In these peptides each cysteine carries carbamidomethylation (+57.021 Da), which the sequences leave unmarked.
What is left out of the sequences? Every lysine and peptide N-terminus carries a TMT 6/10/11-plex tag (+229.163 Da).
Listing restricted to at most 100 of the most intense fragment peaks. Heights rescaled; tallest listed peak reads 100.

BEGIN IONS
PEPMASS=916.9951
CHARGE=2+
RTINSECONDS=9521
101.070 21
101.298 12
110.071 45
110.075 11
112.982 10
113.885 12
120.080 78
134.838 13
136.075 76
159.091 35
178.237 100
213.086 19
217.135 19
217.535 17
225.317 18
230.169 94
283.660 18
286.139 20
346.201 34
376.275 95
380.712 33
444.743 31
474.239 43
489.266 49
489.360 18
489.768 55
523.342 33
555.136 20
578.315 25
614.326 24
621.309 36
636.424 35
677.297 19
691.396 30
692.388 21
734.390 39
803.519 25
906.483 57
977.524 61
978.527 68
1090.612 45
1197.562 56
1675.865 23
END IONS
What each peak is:
m/z 376.28: y1+
m/z 230.17: tag ion
m/z 120.08: immonium F
m/z 1197.56: b8+
m/z 474.24: b2+
m/z 734.39: b4+
m/z 621.31: b3+
m/z 636.42: y3+
m/z 523.34: y2+
Shortlist:
#1 EDFLSNFDIFK: very high, 99%
Formula: C81[13C]8H131N15[15N]2O24
Mass error: -0.3 ppm
Matched intensity: 32%
Bonds covered: 6 of 10
Protein: Sodium-coupled monocarboxylate transporter 1 (SLC5A8, A0ABI7Y6W7)
Species: Felis catus
Precursor neutral mass: 1831.976 Da

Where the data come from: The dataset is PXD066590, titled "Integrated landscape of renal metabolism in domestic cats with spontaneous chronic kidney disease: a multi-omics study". The sample was obtained from Felis catus. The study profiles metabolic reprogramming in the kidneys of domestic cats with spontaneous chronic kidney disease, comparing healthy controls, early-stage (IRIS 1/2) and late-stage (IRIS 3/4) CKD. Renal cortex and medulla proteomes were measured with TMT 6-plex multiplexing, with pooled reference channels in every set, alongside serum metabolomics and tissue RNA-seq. The sample: material: kidney cortex. The protein sample was treated with trypsin for digestion. The peptides were measured on Orbitrap Fusion Lumos.